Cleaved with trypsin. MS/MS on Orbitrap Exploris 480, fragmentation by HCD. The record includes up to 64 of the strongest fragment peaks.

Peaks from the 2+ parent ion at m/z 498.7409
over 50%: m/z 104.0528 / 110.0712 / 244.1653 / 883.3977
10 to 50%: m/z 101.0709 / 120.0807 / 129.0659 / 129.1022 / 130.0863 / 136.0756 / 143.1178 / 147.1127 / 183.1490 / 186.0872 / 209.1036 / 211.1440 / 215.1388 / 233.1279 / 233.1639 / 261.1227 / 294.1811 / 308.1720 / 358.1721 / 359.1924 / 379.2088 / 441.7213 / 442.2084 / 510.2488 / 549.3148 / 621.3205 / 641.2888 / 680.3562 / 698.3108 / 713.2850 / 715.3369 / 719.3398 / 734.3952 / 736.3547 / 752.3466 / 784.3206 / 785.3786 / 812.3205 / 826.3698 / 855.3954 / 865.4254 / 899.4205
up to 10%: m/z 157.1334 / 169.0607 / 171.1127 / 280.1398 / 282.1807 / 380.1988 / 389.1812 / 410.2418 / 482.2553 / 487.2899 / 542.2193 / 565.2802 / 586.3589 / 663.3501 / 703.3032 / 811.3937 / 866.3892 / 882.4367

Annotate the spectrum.
* 101.0709 = Imm-Q
* 120.0807 = Imm-F
* 129.1022 = y1-H2O+
* 130.0863 = y1-NH3+
* 136.0756 = Imm-Y
* 147.1127 = y1+
* 233.1279 = a2+
* 261.1227 = b2+
* 294.1811 = y2+
* 389.1812 = b3+
* 703.3032 = b6+
* 719.3398 = y6-NH3+
* 736.3547 = y6+
* 899.4205 = y7+

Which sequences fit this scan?
1) PYQQADFK (prob. 0.98)

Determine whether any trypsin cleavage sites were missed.
None.

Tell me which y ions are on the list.
y1, y2, y6 and y7.

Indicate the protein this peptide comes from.
Pyruvate, phosphate dikinase (BT_0644, Q8AA21, Bacteroides thetaiotaomicron), residues 630 to 637; number of other genes with the same peptide: 7.